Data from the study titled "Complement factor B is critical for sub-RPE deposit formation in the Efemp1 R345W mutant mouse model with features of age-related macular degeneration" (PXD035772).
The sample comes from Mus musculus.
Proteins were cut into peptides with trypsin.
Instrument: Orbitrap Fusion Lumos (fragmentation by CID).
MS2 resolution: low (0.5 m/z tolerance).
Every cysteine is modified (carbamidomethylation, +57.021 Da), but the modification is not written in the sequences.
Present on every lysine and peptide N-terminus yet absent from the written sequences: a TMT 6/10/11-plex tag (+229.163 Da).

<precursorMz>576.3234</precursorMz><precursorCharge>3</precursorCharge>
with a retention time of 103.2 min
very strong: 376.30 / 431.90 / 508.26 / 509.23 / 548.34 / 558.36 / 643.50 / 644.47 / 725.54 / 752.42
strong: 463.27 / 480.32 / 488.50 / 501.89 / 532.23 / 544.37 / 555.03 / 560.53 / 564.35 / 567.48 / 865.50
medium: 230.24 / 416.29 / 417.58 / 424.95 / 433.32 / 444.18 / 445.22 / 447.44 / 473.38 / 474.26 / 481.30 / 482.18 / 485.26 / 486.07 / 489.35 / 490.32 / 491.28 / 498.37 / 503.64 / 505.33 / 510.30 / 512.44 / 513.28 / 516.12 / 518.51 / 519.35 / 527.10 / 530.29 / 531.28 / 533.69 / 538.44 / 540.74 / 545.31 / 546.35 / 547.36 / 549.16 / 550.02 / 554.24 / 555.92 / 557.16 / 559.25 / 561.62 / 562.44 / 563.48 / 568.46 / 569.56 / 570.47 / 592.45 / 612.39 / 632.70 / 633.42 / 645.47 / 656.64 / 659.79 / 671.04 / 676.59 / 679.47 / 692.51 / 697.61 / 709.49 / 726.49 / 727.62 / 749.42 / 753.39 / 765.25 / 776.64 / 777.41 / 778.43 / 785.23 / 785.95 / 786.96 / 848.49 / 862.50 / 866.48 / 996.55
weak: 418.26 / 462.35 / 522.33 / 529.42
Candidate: DAPVLHICESK
Match confidence: confident, 99%
Modified residues: only the fixed ones
Elemental formula: C70[13C]8H129N17[15N]2O22S
Calculated monoisotopic mass: 1725.9489 Da
Precursor mass error: -0.3 ppm
Matched intensity: 31%
Source protein: Supervillin (Svil, Q8K4L3)
Protein positions: 396-406
Neutral mass: 1725.948 Da
Marked peaks:
- b6++, 431.90
- y1+, 376.30
- y4+, 752.42
- y7++, 558.36
- b5+, 725.54
- y2+, 463.27
- b7++, 488.50
- y5+, 865.50
- y6++, 501.89
- b5+ isotope, 726.49
- y3+, 592.45
- y4+ isotope, 753.39
- b4+, 612.39
- b10++, 676.59
- y5+ isotope, 866.48
- precursor-H2O+++, 570.47
- y5++, 433.32
- b6+, 862.50
- y9++, 656.64
- a3+, 485.26
- b2+, 416.29
- y5-NH3+, 848.49